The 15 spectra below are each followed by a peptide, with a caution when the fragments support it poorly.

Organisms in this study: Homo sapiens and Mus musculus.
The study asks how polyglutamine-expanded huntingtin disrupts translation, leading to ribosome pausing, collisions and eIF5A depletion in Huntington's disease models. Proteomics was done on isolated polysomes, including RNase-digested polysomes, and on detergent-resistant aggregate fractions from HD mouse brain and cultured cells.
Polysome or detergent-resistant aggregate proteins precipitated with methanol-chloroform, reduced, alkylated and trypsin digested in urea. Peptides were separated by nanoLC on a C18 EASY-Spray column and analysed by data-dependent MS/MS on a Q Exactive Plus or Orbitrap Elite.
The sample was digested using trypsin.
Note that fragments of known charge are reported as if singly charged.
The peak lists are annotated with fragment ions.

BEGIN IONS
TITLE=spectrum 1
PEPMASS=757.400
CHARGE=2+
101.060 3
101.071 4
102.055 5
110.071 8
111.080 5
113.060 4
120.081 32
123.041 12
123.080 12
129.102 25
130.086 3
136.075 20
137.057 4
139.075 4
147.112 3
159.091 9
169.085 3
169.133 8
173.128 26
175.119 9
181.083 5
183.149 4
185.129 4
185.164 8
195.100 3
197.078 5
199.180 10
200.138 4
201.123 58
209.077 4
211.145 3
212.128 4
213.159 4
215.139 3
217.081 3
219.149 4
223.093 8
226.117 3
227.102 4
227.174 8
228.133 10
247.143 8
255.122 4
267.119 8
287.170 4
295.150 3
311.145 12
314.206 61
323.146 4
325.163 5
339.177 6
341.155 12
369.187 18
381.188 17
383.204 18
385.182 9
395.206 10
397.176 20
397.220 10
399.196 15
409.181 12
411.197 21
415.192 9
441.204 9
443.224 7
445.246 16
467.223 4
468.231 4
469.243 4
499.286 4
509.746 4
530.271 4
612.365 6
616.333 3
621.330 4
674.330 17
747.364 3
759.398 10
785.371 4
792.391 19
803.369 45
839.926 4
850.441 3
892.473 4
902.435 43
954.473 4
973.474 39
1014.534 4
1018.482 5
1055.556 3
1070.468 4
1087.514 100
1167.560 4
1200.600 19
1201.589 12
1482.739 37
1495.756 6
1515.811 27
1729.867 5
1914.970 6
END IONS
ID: unassigned

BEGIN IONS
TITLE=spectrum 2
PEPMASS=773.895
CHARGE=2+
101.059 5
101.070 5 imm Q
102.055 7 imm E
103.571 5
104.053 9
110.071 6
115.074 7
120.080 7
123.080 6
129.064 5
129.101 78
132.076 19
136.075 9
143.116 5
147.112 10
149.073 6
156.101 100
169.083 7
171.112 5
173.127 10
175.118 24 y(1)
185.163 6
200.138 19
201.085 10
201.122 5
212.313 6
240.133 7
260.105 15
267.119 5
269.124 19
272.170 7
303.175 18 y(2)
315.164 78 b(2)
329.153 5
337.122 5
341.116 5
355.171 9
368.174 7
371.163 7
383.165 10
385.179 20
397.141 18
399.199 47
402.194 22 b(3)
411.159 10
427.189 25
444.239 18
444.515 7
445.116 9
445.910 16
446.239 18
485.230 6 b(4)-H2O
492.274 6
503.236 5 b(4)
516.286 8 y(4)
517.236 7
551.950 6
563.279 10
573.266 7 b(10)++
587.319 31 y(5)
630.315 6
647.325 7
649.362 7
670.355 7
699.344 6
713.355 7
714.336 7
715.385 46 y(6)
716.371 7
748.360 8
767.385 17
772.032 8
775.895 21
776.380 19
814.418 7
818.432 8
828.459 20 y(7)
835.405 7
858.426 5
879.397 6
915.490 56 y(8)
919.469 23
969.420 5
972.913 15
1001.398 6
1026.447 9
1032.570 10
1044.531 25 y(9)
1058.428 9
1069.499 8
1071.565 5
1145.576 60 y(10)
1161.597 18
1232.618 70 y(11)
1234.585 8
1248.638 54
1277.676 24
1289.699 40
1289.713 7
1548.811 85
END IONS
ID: NK(+72.02)STESLQANVQR
Certainty: more likely than not, 75%
Other candidates: another sequence or form - less likely, 25%

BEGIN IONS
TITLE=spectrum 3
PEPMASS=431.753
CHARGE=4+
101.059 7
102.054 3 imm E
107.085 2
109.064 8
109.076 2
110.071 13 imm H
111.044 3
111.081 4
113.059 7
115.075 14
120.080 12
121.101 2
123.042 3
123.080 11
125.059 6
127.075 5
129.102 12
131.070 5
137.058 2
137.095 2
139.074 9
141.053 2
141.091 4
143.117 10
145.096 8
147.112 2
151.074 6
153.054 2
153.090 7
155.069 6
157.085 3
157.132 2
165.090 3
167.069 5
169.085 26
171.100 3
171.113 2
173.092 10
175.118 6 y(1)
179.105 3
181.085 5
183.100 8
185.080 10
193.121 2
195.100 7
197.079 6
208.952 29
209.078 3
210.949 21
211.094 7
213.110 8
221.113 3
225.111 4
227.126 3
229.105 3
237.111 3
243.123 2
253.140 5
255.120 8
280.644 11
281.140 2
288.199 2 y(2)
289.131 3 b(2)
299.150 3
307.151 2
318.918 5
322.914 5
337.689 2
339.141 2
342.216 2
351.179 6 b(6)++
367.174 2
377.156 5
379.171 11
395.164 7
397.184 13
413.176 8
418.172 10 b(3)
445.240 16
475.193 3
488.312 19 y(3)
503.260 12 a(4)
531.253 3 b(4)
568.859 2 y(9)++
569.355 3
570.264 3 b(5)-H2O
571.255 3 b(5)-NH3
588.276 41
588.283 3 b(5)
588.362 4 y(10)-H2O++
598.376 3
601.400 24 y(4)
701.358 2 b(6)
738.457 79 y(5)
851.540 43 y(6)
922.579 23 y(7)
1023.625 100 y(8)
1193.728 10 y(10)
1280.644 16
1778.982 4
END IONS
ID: C(+57.02)KELGITALHIK(+72.02)LR
Certainty: more likely than not, 75%
Other candidates: another sequence or form - less likely, 25%

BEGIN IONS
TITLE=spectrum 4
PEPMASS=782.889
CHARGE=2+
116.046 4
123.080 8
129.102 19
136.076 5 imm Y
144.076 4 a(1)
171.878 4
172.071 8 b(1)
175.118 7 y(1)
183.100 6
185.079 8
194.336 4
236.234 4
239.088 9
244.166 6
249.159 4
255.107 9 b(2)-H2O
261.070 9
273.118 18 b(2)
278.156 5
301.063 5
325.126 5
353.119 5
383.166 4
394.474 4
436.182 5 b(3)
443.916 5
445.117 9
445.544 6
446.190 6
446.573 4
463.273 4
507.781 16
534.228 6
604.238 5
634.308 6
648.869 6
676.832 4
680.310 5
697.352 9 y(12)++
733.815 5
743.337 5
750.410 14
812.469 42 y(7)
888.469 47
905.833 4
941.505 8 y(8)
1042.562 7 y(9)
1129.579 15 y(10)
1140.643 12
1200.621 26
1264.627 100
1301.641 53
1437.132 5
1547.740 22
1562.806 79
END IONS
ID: (+43.01)-QTYSTEPNNLKAR
Certainty: highly likely, 90%
Intensity explained: 20%
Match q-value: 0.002

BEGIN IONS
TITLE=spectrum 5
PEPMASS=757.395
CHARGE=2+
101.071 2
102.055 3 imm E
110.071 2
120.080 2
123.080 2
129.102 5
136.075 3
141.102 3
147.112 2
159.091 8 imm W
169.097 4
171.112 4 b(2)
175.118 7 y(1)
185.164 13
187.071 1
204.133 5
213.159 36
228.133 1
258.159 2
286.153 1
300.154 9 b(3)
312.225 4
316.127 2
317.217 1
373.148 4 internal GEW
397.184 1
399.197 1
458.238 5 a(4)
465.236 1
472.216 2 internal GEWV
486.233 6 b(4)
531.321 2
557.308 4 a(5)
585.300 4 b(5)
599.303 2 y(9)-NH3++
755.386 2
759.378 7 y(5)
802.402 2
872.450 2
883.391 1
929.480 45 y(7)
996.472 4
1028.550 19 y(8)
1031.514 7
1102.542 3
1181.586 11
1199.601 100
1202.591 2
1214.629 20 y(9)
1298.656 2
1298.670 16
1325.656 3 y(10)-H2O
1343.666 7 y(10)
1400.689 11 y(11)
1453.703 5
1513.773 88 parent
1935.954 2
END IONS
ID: LGEWVGLC(+57.02)K(+68.03)IDR
Certainty: highly likely, 90%
Intensity explained: 50%
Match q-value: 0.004

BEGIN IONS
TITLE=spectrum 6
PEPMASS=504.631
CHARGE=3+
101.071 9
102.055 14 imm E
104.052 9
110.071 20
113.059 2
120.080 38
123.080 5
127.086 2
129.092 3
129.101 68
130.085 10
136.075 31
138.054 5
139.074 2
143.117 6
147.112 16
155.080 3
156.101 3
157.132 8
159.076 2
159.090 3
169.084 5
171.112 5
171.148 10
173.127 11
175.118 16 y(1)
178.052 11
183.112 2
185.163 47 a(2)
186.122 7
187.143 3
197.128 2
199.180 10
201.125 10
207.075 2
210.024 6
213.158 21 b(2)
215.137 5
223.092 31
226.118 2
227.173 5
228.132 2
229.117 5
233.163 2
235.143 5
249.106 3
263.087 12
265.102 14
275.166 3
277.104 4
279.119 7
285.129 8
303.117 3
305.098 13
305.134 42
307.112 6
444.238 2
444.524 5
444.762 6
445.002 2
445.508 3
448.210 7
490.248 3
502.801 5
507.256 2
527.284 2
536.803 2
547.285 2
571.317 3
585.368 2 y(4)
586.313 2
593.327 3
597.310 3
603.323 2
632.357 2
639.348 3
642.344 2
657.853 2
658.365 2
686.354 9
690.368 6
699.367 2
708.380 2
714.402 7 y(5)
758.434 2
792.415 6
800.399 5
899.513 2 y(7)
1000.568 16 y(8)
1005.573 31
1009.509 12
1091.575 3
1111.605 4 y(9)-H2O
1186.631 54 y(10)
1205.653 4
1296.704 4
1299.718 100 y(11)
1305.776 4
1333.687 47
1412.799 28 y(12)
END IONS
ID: VLLGETGKEK(+72.02)LPR
Certainty: more likely than not, 75%
Other candidates: another sequence or form - less likely, 25%

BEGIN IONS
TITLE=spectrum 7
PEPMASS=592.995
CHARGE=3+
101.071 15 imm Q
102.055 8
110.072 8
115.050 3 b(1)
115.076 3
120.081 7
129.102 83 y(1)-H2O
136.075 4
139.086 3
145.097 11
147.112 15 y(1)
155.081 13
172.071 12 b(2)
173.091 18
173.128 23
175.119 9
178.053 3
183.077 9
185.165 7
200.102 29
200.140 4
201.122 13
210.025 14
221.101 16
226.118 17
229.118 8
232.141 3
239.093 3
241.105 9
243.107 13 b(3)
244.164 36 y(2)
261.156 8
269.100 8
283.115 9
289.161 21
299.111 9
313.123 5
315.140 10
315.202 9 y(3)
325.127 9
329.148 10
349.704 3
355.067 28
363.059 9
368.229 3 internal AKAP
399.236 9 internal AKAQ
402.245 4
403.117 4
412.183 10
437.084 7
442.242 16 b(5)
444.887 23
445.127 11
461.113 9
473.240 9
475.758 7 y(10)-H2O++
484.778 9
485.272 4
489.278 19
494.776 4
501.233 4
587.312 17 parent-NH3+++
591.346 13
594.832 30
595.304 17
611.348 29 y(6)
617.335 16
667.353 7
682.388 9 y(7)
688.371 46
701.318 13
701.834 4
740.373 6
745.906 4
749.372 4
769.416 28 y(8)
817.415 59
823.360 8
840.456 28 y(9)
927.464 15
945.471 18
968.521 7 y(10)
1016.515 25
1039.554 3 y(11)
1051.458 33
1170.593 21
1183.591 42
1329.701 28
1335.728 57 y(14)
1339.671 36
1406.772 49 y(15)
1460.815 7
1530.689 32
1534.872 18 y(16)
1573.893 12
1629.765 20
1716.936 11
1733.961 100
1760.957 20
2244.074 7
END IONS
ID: (+43.01)-AGAKAPAKAQASAPAQAPK
Certainty: highly likely, 85%
Other candidates: another sequence or form - less likely, 15%
Intensity explained: 29%
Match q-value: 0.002
From protein: Large ribosomal subunit protein eL29 (Rpl29, P47915)
Location: 127-145

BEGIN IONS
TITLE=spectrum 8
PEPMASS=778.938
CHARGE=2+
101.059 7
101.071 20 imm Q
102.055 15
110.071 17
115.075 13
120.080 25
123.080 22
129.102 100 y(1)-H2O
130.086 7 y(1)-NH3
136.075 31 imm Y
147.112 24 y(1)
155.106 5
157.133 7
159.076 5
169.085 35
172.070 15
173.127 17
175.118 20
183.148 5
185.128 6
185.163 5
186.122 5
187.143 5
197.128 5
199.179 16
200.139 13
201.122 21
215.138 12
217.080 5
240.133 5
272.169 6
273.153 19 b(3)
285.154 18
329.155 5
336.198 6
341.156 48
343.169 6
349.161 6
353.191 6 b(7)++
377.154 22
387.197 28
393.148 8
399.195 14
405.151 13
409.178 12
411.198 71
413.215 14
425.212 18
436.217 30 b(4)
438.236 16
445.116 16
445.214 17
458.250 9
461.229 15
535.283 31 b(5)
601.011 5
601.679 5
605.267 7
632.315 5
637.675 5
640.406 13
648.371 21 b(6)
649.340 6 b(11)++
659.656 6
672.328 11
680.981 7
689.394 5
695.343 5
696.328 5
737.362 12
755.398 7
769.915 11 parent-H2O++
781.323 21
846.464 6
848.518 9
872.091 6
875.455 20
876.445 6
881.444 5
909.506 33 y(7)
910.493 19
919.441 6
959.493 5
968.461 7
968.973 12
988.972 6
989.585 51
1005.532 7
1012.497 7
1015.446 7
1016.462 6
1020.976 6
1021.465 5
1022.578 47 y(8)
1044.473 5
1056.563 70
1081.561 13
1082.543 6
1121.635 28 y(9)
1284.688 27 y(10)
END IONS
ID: SGKYVLGYK(+72.02)QTLK
Certainty: more likely than not, 75%
Other candidates: another sequence or form - less likely, 25%

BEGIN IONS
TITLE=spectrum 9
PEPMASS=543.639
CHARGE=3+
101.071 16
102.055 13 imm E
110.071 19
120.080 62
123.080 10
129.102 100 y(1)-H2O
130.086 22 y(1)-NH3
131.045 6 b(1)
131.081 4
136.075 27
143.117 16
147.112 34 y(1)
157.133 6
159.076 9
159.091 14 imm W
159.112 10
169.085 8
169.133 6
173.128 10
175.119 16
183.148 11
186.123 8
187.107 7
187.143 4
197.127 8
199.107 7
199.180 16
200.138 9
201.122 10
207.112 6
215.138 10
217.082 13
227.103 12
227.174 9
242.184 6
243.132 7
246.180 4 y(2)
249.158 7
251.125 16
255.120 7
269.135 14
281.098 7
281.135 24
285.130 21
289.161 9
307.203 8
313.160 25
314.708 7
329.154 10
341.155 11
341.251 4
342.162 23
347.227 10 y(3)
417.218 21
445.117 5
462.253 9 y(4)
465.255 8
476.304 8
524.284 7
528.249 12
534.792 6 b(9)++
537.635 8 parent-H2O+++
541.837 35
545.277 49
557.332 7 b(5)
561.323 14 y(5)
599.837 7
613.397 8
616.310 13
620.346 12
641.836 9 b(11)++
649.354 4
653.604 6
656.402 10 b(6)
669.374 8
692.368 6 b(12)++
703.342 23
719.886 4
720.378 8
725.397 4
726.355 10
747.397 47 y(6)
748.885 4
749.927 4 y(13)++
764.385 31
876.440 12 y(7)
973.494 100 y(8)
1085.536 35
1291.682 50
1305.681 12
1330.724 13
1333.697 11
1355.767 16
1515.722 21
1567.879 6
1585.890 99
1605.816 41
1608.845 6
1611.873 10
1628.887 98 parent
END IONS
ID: (+43.01)-SGKLKVPEWVDTVK
Certainty: more likely than not, 75%
Other candidates: another sequence or form - less likely, 25%

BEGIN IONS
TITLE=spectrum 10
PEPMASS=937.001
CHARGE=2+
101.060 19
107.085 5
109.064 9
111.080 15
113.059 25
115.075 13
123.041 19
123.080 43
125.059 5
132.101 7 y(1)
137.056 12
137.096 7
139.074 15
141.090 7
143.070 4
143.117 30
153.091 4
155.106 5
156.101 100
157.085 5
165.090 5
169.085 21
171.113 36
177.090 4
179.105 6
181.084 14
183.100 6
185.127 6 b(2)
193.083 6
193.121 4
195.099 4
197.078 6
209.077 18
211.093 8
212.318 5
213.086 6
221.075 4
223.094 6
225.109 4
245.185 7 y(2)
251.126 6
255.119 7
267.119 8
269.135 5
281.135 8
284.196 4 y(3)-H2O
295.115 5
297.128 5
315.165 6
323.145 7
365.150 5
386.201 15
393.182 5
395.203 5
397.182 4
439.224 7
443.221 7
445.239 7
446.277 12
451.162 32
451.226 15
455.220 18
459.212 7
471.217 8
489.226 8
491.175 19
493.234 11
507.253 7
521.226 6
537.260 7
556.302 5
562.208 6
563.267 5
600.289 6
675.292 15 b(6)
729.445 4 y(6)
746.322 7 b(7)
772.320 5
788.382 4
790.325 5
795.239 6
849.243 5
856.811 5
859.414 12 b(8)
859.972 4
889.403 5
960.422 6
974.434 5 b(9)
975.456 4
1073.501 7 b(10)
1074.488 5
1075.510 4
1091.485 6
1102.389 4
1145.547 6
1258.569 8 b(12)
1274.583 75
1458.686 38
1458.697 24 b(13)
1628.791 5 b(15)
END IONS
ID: LAPDYDALDVANK(+72.02)IGII
Certainty: about even, 40%
Other candidates: another sequence or form - about even, 60%

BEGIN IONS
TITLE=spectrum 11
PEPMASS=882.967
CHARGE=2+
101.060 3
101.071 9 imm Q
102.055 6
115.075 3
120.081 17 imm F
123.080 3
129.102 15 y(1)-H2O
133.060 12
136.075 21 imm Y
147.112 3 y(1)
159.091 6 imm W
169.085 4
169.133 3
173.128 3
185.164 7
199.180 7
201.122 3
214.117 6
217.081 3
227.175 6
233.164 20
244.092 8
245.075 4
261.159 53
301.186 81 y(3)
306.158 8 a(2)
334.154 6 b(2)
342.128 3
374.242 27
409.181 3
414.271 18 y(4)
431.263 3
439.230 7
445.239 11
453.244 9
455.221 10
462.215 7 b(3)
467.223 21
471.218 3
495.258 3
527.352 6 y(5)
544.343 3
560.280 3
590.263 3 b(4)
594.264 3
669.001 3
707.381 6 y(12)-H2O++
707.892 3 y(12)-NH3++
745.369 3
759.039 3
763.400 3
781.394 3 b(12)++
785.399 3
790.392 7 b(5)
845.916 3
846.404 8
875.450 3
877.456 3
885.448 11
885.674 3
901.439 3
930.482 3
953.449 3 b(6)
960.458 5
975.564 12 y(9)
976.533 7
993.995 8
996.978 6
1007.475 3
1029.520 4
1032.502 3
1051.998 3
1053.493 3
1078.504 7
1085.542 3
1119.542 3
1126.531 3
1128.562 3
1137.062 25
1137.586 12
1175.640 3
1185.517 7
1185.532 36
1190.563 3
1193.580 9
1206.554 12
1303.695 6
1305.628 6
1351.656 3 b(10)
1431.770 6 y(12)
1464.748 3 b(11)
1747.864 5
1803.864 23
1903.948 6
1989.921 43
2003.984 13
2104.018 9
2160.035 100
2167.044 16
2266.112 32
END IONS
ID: WFQQK(+72.02)YDGIILPGK
Certainty: more likely than not, 75%
Other candidates: another sequence or form - less likely, 25%

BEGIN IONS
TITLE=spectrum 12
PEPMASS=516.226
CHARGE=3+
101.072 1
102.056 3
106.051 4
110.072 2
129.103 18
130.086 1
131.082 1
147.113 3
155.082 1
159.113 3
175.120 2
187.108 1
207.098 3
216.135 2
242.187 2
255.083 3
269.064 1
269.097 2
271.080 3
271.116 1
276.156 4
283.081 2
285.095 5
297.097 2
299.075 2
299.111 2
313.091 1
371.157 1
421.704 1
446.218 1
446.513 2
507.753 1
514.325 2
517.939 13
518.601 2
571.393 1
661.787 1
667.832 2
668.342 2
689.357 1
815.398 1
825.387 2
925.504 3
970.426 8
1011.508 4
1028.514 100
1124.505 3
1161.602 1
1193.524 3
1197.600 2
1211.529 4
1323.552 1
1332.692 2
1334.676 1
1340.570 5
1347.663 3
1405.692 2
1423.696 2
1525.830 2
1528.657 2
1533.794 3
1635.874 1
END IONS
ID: no peptide assigned

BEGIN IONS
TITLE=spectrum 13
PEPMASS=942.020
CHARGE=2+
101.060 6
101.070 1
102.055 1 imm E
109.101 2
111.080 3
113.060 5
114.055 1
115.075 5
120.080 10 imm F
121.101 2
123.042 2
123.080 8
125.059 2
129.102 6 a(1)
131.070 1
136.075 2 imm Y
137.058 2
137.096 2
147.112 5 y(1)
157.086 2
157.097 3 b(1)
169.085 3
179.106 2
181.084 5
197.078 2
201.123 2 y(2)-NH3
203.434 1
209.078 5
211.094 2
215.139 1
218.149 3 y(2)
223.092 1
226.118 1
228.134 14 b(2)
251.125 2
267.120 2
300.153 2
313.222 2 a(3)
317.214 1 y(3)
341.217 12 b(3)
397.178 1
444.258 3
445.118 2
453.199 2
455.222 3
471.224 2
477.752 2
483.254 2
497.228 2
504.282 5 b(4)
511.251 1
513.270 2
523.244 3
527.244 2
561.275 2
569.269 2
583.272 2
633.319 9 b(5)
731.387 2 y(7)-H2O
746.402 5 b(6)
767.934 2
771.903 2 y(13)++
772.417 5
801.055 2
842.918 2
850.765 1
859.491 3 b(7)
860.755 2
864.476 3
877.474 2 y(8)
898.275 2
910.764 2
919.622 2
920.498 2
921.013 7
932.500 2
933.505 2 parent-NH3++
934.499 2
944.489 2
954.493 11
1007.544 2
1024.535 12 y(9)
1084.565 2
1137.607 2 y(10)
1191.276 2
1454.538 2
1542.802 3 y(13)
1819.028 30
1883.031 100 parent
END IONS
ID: (+43.01)-IAIYELLFKEGVM(+15.99)VAK
Certainty: highly likely, 90%
Intensity explained: 52%
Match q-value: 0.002

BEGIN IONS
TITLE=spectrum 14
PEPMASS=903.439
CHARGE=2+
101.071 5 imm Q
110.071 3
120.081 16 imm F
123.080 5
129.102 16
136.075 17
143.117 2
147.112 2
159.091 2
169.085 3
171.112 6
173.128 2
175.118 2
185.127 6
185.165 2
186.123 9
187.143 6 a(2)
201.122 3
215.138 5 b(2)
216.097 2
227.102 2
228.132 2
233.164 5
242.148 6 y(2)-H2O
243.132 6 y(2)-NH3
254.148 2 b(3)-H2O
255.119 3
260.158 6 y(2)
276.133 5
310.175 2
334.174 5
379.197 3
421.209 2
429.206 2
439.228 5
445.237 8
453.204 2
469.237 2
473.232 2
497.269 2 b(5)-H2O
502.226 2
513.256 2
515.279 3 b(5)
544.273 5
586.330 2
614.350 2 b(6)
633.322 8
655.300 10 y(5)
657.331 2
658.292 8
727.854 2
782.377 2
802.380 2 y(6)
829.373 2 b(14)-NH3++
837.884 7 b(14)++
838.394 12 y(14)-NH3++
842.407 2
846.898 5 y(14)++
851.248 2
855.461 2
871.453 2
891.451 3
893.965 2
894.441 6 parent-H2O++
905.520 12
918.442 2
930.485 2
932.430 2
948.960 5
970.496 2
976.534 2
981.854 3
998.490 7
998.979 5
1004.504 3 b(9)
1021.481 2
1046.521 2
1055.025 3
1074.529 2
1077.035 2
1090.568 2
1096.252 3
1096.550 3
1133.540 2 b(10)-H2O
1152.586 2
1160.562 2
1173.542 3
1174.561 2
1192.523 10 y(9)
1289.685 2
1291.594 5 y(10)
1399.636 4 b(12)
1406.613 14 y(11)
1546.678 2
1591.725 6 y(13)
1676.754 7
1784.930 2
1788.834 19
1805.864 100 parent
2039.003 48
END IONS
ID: LTGKDVNFEFPEFQL + a sodium ion in place of a proton (+21.982 Da) (site open)
Certainty: highly likely, 90%
From protein: Small ribosomal subunit protein eS7 (RPS7, P62081)
Location: 180-194

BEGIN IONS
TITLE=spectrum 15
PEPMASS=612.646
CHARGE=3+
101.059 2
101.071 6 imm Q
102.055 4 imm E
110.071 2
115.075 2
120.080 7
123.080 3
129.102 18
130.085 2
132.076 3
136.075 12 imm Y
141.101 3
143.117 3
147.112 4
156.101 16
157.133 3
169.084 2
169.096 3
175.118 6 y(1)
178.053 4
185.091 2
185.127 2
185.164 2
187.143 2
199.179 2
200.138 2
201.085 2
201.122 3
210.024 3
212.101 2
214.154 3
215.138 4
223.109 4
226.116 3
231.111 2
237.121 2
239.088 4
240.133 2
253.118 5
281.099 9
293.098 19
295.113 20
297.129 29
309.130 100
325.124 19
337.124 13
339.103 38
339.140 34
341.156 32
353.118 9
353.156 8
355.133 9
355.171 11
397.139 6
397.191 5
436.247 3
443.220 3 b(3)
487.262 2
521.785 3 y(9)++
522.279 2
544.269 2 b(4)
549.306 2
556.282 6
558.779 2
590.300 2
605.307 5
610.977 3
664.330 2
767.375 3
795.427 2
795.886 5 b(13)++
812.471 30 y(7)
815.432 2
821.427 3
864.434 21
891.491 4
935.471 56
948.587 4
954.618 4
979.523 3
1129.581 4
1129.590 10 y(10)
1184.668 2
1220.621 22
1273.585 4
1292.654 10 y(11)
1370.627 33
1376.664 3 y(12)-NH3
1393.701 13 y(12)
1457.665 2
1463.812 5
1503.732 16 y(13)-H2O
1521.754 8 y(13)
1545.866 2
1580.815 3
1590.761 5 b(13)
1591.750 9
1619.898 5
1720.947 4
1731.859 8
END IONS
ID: NK(+72.02)QTYSTEPNNLKAR
Certainty: about even, 40%
Other candidates: another sequence or form - about even, 60%